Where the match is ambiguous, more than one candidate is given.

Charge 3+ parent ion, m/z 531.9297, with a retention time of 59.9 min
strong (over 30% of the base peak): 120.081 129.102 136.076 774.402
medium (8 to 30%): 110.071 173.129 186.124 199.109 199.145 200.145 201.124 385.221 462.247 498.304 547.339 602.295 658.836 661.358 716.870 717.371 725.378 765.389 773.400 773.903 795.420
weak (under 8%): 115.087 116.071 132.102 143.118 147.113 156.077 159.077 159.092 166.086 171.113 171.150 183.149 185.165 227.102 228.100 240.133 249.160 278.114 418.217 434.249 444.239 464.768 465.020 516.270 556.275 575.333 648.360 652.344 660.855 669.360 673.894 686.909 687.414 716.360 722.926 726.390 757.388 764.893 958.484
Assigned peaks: 120.08 (immonium F); 129.10 (y1-H2O+); 136.08 (immonium Y); 147.11 (y1+); 278.11 (b3+); 602.30 (y10++); 658.84 (y11++); 795.42 (y6+); 958.48 (y7+)
Peptide matches:
1. GGYIGSTYFERCLK - 90%
Modified residues: none
Precursor mass error: +1.0 ppm
Intensity explained: 36%
Cleavages seen: 5 of 13
From protein: NEDD8-conjugating enzyme Ubc12 (UBE2M, P61081)
Location: 170-183
Species: Homo sapiens
Order not shown by the fragments: G1-Y3, G5-T7, F9-L13

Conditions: The study covers Escherichia coli and Homo sapiens. Sample conditions: strain: A549; material: cells. Enzyme: none (no digestion step). Tandem mass spectra were obtained on Orbitrap Exploris 480 by means of HCD fragmentation.